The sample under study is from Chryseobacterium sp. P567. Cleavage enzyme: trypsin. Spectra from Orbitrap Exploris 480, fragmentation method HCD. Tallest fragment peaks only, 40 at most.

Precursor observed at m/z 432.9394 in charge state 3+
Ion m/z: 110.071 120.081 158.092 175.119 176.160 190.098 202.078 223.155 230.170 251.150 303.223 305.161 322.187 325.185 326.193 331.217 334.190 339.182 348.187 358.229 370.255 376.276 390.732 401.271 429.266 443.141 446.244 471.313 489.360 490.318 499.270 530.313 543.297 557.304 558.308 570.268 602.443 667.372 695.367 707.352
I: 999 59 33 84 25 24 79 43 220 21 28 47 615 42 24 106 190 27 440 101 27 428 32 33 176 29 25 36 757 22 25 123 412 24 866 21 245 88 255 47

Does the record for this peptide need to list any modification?
Yes; a TMT 6/10/11-plex tag on the N-terminus and a TMT 6/10/11-plex tag on K7.

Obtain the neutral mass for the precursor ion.
1295.796 Da; that is (m/z − 1.00728) times 3.

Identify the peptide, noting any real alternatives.
[TMT6plex]-QAEHIIK[TMT6plex]
Confidence: very strong
Lower-ranked matches: none

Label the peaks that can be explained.
110.071 imm(H), 223.155 int. HI-CO, 230.170 whole tag, 251.150 int. HI, 339.182 b4-H2O++, 348.187 b4++, 358.229 b1, 370.255 y4++, 376.276 y1, 401.271 a2, 429.266 b2, 489.360 y2, 530.313 a3, 558.308 b3, 602.443 y3, 667.372 a4, 695.367 b4

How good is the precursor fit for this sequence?
The computed m/z is 432.9395; the error is therefore -0.3 ppm.